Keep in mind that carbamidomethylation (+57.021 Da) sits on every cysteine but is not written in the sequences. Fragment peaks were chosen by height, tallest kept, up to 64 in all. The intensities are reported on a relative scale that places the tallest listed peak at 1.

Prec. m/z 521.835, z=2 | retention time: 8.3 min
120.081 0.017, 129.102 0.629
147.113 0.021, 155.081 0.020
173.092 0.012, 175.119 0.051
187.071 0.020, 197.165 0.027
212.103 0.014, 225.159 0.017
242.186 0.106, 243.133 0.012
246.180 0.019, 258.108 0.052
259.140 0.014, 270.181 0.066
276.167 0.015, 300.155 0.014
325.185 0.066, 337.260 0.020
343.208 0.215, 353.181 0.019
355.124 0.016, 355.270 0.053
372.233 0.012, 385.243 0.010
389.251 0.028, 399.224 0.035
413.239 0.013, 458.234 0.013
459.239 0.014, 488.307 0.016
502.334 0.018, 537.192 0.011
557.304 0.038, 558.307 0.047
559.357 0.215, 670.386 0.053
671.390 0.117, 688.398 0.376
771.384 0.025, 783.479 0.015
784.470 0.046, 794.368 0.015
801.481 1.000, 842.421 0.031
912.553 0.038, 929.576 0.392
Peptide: IKLEGIITR
Reliability: near certain, 99%
Molecular formula: C47H87N13O13
Backbone bonds with an ion: 8 of 8
Residues whose order the peaks leave open: none
Annotated peaks: 175.119 (y1), 276.167 (y2), 389.251 (y3), 502.334 (y4), 559.357 (y5), 688.398 (y6), 801.481 (y7), 929.576 (y8), 242.186 (b2), 355.270 (b3), 259.140 (y2-NH3), 670.386 (y6-H2O), 783.479 (y7-H2O), 912.553 (y8-NH3), 225.159 (b2-NH3), 337.260 (b3-H2O), 187.071 (internal-EG), 243.133 (internal-LE), 300.155 (internal-LEG), 385.243 (internal-GIIT), 413.239 (internal-LEGI)

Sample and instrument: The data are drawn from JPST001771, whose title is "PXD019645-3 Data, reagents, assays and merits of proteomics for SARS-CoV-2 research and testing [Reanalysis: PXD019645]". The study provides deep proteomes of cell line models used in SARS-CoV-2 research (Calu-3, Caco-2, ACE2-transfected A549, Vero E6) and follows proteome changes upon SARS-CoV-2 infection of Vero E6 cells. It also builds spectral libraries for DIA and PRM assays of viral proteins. The sample: material: cells. Proteolysis: trypsin. Measured on Orbitrap Fusion Lumos.